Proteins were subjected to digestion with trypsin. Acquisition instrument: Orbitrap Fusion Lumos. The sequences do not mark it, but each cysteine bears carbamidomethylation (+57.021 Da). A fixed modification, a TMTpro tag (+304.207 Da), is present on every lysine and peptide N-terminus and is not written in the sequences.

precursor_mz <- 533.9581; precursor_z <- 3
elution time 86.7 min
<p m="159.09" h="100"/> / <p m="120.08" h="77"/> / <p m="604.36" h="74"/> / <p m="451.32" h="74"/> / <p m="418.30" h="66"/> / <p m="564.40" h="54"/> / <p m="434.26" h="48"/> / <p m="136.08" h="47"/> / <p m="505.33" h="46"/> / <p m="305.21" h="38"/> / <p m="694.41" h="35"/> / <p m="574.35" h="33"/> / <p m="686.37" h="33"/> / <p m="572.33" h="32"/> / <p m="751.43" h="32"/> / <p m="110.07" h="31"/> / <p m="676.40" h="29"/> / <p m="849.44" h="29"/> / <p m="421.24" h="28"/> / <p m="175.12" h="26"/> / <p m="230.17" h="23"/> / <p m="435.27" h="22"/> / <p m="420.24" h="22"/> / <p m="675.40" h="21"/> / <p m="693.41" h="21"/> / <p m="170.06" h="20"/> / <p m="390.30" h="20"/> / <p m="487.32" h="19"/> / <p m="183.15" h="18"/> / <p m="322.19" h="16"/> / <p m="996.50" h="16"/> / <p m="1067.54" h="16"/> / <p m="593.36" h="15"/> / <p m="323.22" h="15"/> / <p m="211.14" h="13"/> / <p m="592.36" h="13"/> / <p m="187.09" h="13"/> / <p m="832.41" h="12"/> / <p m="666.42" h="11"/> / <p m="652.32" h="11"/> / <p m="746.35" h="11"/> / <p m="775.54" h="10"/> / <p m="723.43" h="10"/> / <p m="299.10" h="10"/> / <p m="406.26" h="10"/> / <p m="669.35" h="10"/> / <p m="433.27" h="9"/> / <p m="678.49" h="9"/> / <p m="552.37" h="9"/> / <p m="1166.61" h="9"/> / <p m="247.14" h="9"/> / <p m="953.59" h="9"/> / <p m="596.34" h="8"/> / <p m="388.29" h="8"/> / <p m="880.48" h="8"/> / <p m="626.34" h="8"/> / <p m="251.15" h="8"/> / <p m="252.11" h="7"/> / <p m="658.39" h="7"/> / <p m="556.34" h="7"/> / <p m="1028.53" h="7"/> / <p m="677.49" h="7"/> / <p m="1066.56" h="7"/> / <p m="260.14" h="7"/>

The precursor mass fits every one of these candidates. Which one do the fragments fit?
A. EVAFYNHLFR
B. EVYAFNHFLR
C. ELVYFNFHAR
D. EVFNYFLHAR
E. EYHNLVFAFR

Option A. b and y ions matched to peaks: 13 for A, 8 for B, 3 for C, 5 for D and 4 for E.

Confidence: 99%
Peak labels:
  110.07 immonium H
  120.08 immonium F
  136.08 immonium Y
  175.12 y1
  251.15 internal-HL
  252.11 internal-NH
  305.21 whole tag
  322.19 y2
  406.26 a1
  434.26 b1
  435.27 y3
  505.33 a2
  572.33 y4
  604.36 b3
  669.35 y5-NH3
  686.37 y5
  723.43 a4
  751.43 b4
  832.41 y6-NH3
  849.44 y6
  996.50 y7
  1028.53 b6
  1067.54 y8
  1166.61 y9